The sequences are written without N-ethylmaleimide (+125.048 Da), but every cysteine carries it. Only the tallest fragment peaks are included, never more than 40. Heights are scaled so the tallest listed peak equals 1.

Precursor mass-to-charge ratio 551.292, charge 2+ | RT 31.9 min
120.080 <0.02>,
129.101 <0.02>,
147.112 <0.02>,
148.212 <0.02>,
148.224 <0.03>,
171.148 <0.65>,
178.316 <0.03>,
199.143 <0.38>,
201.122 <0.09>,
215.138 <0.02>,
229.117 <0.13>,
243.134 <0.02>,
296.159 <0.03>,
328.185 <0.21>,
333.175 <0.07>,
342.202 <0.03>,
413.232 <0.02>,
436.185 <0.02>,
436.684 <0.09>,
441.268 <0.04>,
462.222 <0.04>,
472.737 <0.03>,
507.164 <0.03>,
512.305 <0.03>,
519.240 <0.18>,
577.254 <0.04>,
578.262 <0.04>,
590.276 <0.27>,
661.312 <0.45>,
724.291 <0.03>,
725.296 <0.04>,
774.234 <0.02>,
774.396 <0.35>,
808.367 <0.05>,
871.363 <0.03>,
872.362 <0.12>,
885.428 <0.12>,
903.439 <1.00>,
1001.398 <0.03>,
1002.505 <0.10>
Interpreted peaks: 147.112 -> y_1 +K, 333.175 -> y_3 +GE, 462.222 -> y_4 +E, 519.240 -> y_5 +G, 590.276 -> y_6 +A, 661.312 -> y_7 +A, 774.396 -> y_8 +L, 903.439 -> y_9 +E, 1002.505 -> y_10 +V, 199.143 -> b_2 +VV, 328.185 -> b_3 +E, 441.268 -> b_4 +L, 512.305 -> b_5 +A, 129.101 -> y_1-H2O, 885.428 -> y_9-H2O, 171.148 -> a_2, 201.122 -> VE-CO internal, 215.138 -> EL-CO internal, 229.117 -> VE internal, 243.134 -> EL internal, 342.202 -> VEL internal
Top candidate: VVELAAGEGEK
Match confidence: 99%
Formula: C47H80N12O18 | Intensity explained: 85% | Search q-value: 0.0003 | Precursor neutral mass: 1100.569 Da | Order taken from the database: G9-E10

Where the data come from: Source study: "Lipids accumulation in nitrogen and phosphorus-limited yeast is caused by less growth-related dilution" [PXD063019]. Organisms in this study: Yarrowia lipolytica and Rhodotorula toruloides. Sample details: strain: IFO0880; material: cells; method: label-free data-dependent acquisition, Orbitrap Fusion Lumos. The proteins underwent trypsin digestion. Fragmentation = HCD.